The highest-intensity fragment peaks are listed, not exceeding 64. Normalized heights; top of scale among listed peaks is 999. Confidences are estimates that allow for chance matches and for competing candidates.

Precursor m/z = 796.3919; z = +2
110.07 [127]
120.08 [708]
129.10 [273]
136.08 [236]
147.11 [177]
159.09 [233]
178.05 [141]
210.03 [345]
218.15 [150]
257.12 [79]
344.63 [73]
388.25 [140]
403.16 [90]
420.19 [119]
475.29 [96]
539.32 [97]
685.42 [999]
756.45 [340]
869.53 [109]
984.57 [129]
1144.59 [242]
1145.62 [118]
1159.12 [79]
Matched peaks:
imm F	120.08
y1-H2O	129.10
y1	147.11
y2	218.15
y4	388.25
y5	475.29
int PLSGLA	539.32
y7	685.42
y8	756.45
y9	869.53
y10	984.57
y11	1144.59
Top hit: FGDGAC[Carbamidomethyl]DLAPLSGLAK (0.99)
PTMs: carbamidomethylation on C6; Elemental formula: C69H110N18O23S; Theoretical neutral mass: 1590.7712 Da; Share of listed intensity explained: 68%; Cleavages seen: 9 of 15; Residues whose order the peaks leave open: F1-A5, P10-L11, G13-L14

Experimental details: Protein digestion was performed with trypsin. What were the spectra measured on? Orbitrap Fusion. Charge deconvolution was applied to those fragments whose charge was readable.